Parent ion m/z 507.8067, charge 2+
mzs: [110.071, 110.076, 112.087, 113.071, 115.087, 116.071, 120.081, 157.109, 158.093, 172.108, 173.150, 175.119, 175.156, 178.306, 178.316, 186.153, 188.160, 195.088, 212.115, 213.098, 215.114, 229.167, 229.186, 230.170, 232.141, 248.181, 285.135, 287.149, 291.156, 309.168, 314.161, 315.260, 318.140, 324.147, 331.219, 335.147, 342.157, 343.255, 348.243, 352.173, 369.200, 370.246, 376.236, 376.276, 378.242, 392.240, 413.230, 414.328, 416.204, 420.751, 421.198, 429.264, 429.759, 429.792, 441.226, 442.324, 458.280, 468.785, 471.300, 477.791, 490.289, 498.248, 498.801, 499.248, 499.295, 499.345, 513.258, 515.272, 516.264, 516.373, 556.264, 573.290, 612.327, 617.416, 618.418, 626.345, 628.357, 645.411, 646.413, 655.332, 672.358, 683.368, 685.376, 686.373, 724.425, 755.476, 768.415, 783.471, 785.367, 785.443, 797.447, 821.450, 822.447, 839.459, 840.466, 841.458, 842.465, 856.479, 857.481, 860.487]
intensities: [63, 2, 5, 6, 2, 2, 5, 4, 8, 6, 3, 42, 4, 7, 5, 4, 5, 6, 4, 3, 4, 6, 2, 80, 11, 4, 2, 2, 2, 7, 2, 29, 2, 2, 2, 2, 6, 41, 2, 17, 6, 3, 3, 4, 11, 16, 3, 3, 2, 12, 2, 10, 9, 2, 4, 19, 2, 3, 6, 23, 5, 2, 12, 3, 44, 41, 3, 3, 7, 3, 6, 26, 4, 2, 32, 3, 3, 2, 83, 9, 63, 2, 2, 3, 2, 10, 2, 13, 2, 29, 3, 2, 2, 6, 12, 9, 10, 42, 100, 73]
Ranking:
  [+229.1629]-IVGFHGR: 0.60
  [+229.1629]-LVGFHGR: 0.35
The sequence fits with Ile and with Leu.
Annotated peaks under the best match: 110.071 Imm-H, 112.087 Imm-R-NH3, 120.081 Imm-F, 157.109 y1-H2O+, 158.093 y1-NH3+, 175.119 y1+, 195.088 internal HG, 215.114 y2-NH3+, 230.170 cleaved tag, 232.141 y2+, 285.135 internal FH, 287.149 y5++, 315.260 a1+, 342.157 internal GFH, 343.255 b1+, 352.173 y3-NH3+, 369.200 y3+, 392.240 b5++, 414.328 a2+, 420.751 b6++, 441.226 internal VGFH, 442.324 b2+, 498.801 prec-H2O++, 499.295 prec-NH3++, 499.345 b3+, 516.264 y4+, 556.264 y5-NH3+, 573.290 y5+, 618.418 a4+, 646.413 b4+, 655.332 y6-NH3+, 672.358 y6+, 755.476 a5+, 783.471 b5+

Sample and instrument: Sample organism: Arabidopsis thaliana. Recorded for this sample: strain: Col-4; material: seedlings; genotype: wild type; medium: half-strength Murashige and Skoog, 1% sucrose, agar; fraction: 5. Proteins were cut into peptides with trypsin. Run on Orbitrap Fusion Lumos, fragmented with HCD.